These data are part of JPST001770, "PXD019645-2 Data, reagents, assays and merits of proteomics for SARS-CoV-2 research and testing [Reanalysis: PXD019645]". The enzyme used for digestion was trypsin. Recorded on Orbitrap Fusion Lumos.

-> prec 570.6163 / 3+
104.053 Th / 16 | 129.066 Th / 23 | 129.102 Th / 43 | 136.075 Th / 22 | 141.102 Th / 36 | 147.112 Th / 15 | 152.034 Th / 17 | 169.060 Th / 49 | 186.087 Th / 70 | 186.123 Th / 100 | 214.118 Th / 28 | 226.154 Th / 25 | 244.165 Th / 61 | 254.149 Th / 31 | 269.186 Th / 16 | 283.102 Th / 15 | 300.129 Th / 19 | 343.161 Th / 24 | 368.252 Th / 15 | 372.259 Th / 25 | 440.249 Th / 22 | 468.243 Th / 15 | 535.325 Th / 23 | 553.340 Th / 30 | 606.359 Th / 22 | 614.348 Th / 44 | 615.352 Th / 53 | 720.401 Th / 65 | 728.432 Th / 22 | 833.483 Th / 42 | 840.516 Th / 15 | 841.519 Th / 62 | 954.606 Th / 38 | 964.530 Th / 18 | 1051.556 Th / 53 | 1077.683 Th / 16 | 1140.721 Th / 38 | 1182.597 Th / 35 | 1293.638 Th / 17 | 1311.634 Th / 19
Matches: {"GQNVEMSMLNAYKPK": "99%"}
Chemical formula: C73H120N20O23S2
Precursor mass error: -0.3 ppm
Explained intensity: 62%
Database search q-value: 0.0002
Order taken from the database: G1-Q2
Assigned peaks:
104.053 Th / 16 "imm. M" | 129.066 Th / 23 "?" | 129.102 Th / 43 "y1-H2O" | 136.075 Th / 22 "imm. Y" | 141.102 Th / 36 "?" | 147.112 Th / 15 "y1" | 152.034 Th / 17 "?" | 169.060 Th / 49 "b2-NH3" | 186.087 Th / 70 "b2" | 186.123 Th / 100 "internal NV-CO" | 214.118 Th / 28 "internal NV" | 226.154 Th / 25 "y2-H2O" | 244.165 Th / 61 "y2" | 254.149 Th / 31 "?" | 269.186 Th / 16 "?" | 283.102 Th / 15 "b3-NH3" | 300.129 Th / 19 "b3" | 343.161 Th / 24 "internal NVE" | 368.252 Th / 15 "?" | 372.259 Th / 25 "y3" | 440.249 Th / 22 "?" | 468.243 Th / 15 "?" | 535.325 Th / 23 "y4" | 553.340 Th / 30 "?" | 606.359 Th / 22 "y5" | 614.348 Th / 44 "?" | 615.352 Th / 53 "?" | 720.401 Th / 65 "y6" | 728.432 Th / 22 "?" | 833.483 Th / 42 "y7" | 840.516 Th / 15 "?" | 841.519 Th / 62 "?" | 954.606 Th / 38 "?" | 964.530 Th / 18 "y8" | 1051.556 Th / 53 "y9" | 1077.683 Th / 16 "?" | 1140.721 Th / 38 "?" | 1182.597 Th / 35 "y10" | 1293.638 Th / 17 "y11-H2O" | 1311.634 Th / 19 "y11"